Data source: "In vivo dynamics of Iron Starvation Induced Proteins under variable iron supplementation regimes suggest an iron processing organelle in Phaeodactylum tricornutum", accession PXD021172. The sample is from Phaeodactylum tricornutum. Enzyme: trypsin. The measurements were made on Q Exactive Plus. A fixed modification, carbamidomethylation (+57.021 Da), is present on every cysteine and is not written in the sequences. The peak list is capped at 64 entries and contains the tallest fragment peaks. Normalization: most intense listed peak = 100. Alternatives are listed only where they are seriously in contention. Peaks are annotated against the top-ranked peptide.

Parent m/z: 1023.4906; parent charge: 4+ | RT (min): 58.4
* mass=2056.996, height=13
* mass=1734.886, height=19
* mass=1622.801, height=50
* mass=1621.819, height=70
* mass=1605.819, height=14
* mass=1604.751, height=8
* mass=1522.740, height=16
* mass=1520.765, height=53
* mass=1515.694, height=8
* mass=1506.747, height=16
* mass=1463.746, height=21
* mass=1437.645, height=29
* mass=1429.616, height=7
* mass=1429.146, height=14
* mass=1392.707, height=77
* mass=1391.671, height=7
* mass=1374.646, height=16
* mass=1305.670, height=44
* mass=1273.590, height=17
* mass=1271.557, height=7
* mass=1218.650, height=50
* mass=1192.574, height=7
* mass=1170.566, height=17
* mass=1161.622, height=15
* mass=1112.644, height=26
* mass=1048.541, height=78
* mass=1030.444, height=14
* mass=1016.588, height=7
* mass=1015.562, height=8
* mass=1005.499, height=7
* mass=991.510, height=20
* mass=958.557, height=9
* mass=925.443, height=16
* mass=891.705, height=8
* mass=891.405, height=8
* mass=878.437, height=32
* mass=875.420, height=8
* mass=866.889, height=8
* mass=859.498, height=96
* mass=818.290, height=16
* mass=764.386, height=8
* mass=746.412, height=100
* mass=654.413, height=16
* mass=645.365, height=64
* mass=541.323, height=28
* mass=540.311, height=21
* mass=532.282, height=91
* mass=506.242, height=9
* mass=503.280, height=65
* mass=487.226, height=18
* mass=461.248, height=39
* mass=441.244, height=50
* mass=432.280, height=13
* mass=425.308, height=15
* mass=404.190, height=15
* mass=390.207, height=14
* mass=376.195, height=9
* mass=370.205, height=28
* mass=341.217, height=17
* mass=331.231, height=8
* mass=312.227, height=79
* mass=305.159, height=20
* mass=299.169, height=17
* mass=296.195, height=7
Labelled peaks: nothing assigned
Candidates: not identified